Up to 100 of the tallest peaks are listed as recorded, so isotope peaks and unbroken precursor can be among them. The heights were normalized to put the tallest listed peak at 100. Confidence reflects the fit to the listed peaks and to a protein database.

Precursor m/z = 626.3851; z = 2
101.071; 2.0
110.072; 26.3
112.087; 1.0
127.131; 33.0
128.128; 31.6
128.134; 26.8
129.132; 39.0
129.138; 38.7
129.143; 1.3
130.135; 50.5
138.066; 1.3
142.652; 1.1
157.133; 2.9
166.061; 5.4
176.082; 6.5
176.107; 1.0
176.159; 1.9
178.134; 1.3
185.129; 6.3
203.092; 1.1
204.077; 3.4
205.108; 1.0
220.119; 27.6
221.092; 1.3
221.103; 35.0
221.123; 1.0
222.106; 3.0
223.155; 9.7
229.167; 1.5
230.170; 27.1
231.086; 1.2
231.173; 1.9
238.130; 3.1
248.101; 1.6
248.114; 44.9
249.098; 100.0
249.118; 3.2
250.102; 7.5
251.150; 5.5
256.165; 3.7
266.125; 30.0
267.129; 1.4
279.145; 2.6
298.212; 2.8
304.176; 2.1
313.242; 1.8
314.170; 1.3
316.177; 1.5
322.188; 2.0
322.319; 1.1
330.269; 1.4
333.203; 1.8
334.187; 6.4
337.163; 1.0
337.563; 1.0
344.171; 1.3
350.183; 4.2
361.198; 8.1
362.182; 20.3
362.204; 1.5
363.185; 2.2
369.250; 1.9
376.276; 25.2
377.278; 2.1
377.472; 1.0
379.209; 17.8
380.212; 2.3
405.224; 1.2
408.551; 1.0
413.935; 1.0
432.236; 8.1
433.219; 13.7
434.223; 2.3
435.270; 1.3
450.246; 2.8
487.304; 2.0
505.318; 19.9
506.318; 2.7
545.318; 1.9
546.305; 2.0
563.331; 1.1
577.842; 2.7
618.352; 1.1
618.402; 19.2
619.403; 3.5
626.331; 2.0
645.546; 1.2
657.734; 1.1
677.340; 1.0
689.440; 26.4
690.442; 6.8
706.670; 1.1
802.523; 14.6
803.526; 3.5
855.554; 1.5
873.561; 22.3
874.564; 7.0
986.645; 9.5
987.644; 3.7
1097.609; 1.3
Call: QHIALALEK(tmt)
ID confidence: confident, 99%
Modifications: a TMT 6/10/11-plex tag on K9
Formula: C54[13C]4H99N14[15N]O15
Calculated mass: 1250.7550 Da
Matched intensity: 84%
Bond coverage: 7 of 8
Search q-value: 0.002
Source protein: MICOS complex subunit MIC60 (IMMT, G1SYR9)
Protein's organism: Oryctolagus cuniculus
Marked peaks:
y1: 376.276
y2: 505.318
y3: 618.402
y4: 689.440
y5: 802.523
y6: 873.561
y7: 986.645
b2: 266.125
b3: 379.209
b4: 450.246
b5: 563.331
y2-H2O: 487.304
y6-H2O: 855.554
b2-H2O: 248.114
b2-NH3: 249.098
b3-H2O: 361.198
b3-NH3: 362.182
b4-H2O: 432.236
b4-NH3: 433.219
b5-H2O: 545.318
b5-NH3: 546.305
a1: 101.071
a2: 238.130
int IA-CO: 157.133
int IA: 185.129
int HI-CO: 223.155
int HI: 251.150
int ALA: 256.165
int IAL: 298.212
int ALE: 314.170
int HIA: 322.188
int IALA: 369.250
int HIAL: 435.270
imm H: 110.072
cleaved tag: 230.170
tag reporter: 127.131
tag reporter: 128.128
tag reporter: 128.134
tag reporter: 129.132
tag reporter: 129.138
tag reporter: 129.143
tag reporter: 130.135
cleaved tag iso1: 231.173
b2-H2O iso1: 249.118
b2-NH3 iso1: 250.102
b2 iso1: 267.129
b3-H2O iso1: 362.204
b3-NH3 iso1: 363.185
y1 iso1: 377.278
b3 iso1: 380.212
b4-NH3 iso1: 434.223
y2 iso1: 506.318
y3 iso1: 619.403
y4 iso1: 690.442
y5 iso1: 803.526
y6 iso1: 874.564
y7 iso1: 987.644

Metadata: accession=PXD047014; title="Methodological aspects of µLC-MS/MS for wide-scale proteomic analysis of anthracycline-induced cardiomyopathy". Sample organism: Oryctolagus cuniculus. LV myocardium lysed in SDC/urea, TCEP/MMTS, acetone precipitation, Lys-C/trypsin digestion, TMT 10-plex labelling and pooling, high-pH reversed-phase fractionation, microflow (HALO C18, 1 mm) or nanoflow LC on Q Exactive Plus, positive mode MS2. Recorded for this sample: strain: New Zealand White; material: left ventricular myocardium; tmt channels: daunorubicin-treated and saline control, 3 animals each. Peptides were generated by digestion with trypsin. The fragments were produced by HCD.